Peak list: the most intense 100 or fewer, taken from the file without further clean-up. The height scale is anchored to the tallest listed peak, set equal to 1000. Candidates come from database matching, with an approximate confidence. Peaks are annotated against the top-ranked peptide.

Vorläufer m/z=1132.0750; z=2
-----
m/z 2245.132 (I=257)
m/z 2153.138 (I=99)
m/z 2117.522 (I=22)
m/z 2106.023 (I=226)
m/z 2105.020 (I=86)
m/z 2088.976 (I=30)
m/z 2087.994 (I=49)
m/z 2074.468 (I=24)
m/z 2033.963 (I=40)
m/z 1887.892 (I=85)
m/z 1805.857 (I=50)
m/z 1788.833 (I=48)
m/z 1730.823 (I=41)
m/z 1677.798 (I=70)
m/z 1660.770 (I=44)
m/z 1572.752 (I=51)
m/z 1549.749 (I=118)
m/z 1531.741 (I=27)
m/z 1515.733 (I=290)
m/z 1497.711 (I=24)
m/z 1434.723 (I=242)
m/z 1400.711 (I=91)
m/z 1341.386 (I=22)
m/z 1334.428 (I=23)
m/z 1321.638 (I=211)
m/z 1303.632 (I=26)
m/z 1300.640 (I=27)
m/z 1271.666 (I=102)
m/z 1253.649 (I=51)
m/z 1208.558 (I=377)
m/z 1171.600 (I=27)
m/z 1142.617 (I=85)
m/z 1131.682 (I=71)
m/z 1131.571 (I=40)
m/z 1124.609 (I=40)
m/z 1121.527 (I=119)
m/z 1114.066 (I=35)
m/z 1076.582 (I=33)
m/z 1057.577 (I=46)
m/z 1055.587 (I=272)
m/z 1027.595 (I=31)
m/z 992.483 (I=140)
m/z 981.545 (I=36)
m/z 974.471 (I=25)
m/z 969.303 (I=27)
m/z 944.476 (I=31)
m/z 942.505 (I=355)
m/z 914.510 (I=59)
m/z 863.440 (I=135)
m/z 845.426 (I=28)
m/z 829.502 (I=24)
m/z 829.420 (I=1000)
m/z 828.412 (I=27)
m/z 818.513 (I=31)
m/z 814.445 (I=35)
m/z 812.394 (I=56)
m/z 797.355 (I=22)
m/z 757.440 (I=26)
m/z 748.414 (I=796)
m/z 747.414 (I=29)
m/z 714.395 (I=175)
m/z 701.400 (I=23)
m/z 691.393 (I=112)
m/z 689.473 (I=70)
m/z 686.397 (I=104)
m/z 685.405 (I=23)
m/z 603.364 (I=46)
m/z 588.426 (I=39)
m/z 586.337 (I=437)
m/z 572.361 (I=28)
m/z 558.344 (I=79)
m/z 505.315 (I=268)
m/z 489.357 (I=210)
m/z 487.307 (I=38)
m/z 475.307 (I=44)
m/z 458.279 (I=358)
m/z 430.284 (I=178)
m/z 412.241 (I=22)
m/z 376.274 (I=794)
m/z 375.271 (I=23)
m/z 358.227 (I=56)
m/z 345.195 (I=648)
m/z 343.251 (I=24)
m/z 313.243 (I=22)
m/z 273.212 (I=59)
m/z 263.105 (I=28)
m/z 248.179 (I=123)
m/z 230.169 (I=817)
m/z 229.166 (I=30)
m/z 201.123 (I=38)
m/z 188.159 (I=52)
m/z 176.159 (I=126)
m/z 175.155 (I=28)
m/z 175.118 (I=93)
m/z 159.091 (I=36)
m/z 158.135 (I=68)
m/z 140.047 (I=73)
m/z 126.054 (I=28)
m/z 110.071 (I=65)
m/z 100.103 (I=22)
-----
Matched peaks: 376.274 y1 +K(tmt), 505.315 y2 +E, 691.393 y3 +W, 748.414 y4 +G, 863.440 y5 +D, 992.483 y6 +E, 1121.527 y7 +E, 1208.558 y8 +S, 1321.638 y9 +L, 1434.723 y10 +I, 1549.749 y11 +D, 1677.798 y12 +Q, 1805.857 y13 +Q, 345.195 b1 +(tmt)-D, 458.279 b2 +I, 586.337 b3 +Q, 714.395 b4 +Q, 829.420 b5 +D, 942.505 b6 +I, 1055.587 b7 +L, 1142.617 b8 +S, 1271.666 b9 +E, 1400.711 b10 +E, 1515.733 b11 +D, 1572.752 b12 +G, 487.307 y2-H2O, 845.426 y5-H2O, 974.471 y6-H2O, 1303.632 y9-H2O, 1531.741 y11-H2O, 1660.770 y12-NH3, 1788.833 y13-NH3, 812.394 b5-NH3, 1124.609 b8-H2O, 1253.649 b9-H2O, 1497.711 b11-H2O, 430.284 a2, 558.344 a3, 686.397 a4, 914.510 a6, 1027.595 a7, 201.123 int LS, 159.091 W immonium, 230.169 tag ion
What it could be:
1) (tmt)-DIQQDILSEEDGWEK(tmt)	99%
Error: -3.0 ppm
Intensity explained: 75%
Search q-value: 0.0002
Source protein: Uncharacterized protein (NEMVEDRAFT_v1g242212, A7S1K1)
Protein positions: 269-283
Measured neutral mass: 2262.135 Da
Order not shown by the fragments: none

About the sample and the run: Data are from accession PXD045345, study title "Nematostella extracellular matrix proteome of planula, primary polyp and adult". Source organism: Nematostella vectensis. Conditions of this sample: material: decellularized mesoglea (extracellular matrix). Enzymatic digestion was performed using trypsin. The experiment used Q Exactive as its mass spectrometer.